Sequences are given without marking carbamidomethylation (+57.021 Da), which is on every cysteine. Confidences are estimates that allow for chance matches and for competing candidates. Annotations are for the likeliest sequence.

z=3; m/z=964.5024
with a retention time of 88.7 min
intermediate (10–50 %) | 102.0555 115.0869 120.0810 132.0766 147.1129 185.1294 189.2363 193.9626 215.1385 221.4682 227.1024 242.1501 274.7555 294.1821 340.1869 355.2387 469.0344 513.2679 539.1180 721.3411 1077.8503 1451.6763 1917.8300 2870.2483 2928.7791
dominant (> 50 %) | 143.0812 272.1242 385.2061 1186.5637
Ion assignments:
y1	147.11
y2	294.18
y9	1186.56
b2	143.08
b3	272.12
b4	385.21
a2	115.09
internal-LA	185.13
internal-TL	215.14
internal-EP	227.10
internal-LQ	242.15
internal-PEL	340.19
imm E	102.06
imm F	120.08
Peptide call: AAEILQISEPELANLIFENCQTLFK
Confidence: 90%
Molecular formula: C130H207N31O41S
Calculated mass: 2890.4786 Da
Mass error: +2.3 ppm
Source protein: Hydrolase, TatD family (FUT82_12840, A0A0B7GZX3)
Position in protein: 257-281
Stretches of unproven order: L5-I16, F17-L23

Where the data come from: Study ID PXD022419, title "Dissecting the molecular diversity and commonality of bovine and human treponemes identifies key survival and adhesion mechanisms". Recorded for this sample: material: cell pellet. The digestion used trypsin. Tandem mass spectra were obtained on Q Exactive.